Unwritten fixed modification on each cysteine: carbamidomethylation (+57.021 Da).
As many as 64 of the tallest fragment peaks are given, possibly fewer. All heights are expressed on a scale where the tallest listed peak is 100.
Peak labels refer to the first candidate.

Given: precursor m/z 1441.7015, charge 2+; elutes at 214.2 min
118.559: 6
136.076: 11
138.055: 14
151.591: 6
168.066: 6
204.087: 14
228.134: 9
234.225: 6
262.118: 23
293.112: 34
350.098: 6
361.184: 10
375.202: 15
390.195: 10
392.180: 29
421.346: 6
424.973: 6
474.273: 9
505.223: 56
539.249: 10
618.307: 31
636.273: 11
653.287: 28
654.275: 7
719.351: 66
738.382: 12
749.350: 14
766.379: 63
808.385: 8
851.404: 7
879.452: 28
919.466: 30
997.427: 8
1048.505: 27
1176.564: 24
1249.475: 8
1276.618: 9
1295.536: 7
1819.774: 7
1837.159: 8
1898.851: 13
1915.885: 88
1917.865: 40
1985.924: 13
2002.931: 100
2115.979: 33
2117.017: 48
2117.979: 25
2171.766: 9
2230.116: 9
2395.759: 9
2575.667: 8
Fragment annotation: 390.195 [y3 +NEK], 505.223 [y4 +D], 618.307 [y5 +I], 719.351 [y6 +T], 919.466 [y8 +TV], 1048.505 [y9 +E], 1176.564 [y10 +Q], 1915.885 [y18], 2002.931 [y19 +S], 2115.979 [y20 +I], 293.112 [b2 +YE], 392.180 [b3 +V], 539.249 [b4 +F], 653.287 [b5 +N], 766.379 [b6 +I], 879.452 [b7 +I], 1898.851 [y18-17], 1985.924 [y19-17], 636.273 [b5-17], 749.350 [b6-17], 738.382 [a6], 228.134 [int. NI], 262.118 [int. FN], 361.184 [int. VFN], 375.202 [int. FNI], 136.076 [immonium Y]
Shortlist:
1) YEVFNIISPSNNGGNVQETVTIDNEK picked at isotope +1 (very likely)
Theoretical neutral mass: 2880.3777 Da
Share of listed intensity explained: 73%
Bond coverage: 14 of 25
Organism: Homo sapiens
Observed mass: 2881.388 Da (M+1 peak)

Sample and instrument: Organism(s): Homo sapiens. Recorded for this sample: fraction: 10. The data were collected using HCD fragmentation.